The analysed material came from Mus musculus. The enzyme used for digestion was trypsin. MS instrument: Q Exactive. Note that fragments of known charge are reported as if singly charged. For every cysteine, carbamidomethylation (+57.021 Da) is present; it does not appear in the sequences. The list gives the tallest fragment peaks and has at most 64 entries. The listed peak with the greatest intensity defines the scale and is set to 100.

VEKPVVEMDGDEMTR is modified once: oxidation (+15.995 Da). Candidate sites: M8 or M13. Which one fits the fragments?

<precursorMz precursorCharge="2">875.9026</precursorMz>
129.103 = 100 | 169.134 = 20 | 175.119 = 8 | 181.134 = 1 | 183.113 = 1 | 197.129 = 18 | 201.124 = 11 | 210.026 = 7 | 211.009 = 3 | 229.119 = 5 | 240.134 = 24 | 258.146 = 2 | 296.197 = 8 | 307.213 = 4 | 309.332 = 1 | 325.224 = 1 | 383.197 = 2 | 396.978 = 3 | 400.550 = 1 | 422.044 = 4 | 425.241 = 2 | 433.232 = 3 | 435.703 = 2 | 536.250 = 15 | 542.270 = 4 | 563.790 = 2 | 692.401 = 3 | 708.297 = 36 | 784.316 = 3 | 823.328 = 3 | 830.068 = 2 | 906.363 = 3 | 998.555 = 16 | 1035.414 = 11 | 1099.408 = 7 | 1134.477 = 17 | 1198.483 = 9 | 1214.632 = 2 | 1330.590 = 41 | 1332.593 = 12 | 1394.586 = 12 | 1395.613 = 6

M8 is the modified position, so the peptide reads VEKPVVEM(+15.99)DGDEMTR. M8 fits y4+ at 536.250, y6+ at 708.297 and y7+ at 823.328; the alternative, M13, fails to.

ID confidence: near certain, 99%
Fragment assignments:
- y12-CH4SO+, 1330.59
- y6+, 708.30
- y10-CH4SO+, 1134.48
- y4+, 536.25
- y12+, 1394.59
- a2+, 201.12
- y10+, 1198.48
- int(PVV), 296.20
- y1+, 175.12
- y9+, 1099.41
- b2+, 229.12
- y8-CH4SO+, 906.36
- y7+, 823.33
- int(PVVE), 425.24
- int(KPV), 325.22